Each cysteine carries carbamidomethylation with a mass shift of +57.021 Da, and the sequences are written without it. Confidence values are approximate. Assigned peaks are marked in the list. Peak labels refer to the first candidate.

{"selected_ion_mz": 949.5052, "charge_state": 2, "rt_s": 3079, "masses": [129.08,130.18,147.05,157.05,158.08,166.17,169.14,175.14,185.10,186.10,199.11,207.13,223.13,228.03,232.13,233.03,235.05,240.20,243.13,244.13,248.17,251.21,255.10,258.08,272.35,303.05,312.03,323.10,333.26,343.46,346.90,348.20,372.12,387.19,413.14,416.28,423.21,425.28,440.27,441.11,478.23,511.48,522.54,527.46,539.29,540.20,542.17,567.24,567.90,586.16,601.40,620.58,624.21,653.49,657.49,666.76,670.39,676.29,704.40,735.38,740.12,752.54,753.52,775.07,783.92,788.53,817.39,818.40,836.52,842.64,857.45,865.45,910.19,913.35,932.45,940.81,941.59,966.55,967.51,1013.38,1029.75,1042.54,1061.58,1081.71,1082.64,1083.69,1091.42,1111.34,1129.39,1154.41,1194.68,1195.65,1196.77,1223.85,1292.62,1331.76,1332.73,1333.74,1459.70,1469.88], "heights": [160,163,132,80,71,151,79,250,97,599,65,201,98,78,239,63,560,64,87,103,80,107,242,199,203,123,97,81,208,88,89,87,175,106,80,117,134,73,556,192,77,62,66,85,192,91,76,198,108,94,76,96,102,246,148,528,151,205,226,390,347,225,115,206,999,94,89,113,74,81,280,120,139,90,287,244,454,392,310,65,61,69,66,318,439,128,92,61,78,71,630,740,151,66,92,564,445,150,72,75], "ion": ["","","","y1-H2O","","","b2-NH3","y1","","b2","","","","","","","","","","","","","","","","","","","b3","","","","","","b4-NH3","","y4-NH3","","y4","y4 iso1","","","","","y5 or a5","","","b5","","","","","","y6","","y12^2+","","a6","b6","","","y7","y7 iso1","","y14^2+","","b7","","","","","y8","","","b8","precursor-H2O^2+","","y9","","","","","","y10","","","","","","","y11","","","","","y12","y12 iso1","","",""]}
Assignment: GQFPHHLDTLVNVPAPR
Estimated confidence: confident, 99%
Next best: none in contention
Chemical formula: C86H132N26O23; Monoisotopic mass: 1896.9959 Da; Matched intensity: 44%; Protein match: Short chain dehydrogenase (MSMEG_3619, A0QYD4); Position in protein: 65-81

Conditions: The specimen is from Mycolicibacterium smegmatis. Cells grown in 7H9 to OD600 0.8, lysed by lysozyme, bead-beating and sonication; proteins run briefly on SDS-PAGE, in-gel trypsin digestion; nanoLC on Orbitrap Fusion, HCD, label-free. Recorded for this sample: material: whole cells; medium: Middlebrook 7H9; time: mid-exponential phase (OD600 0.8); genotype: nagA deletion mutant. The peptides result from digestion with trypsin. The spectra were recorded on Orbitrap Fusion. Fragment m/z values are accurate only to about 0.5.